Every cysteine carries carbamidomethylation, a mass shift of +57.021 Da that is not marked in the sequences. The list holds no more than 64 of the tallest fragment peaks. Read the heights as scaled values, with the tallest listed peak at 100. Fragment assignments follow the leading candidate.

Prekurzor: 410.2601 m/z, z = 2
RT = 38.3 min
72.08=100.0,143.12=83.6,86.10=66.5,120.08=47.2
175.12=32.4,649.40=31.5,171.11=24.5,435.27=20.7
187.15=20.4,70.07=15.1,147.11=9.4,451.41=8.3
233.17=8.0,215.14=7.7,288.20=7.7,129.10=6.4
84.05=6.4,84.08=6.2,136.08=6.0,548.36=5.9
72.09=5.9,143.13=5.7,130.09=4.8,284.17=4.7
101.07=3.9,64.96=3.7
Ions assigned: y1 +R = 175.12; y2 +I = 288.20; y3 +F = 435.27; y4 +I = 548.36; y5 +T = 649.40; b2 +AV = 171.11; a2 = 143.12; internal TI-28 = 187.15; internal TI = 215.14; imm V = 72.08; imm L/I = 86.10; imm F = 120.08
What it could be:
1. AVTIFIR (confidence 98%)
Mods: none
Calculated mass: 818.5014 Da
Precursor error: +5.1 ppm
Neutral mass: 818.506 Da
Residues the ladder does not order: A1-V2

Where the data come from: Sample origin: Homo sapiens. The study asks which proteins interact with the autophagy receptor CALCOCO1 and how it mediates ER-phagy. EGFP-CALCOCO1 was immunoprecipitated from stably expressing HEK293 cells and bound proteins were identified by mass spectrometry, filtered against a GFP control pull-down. Peptides were produced with trypsin as the protease. Instrument: Q Exactive; fragmentation: HCD.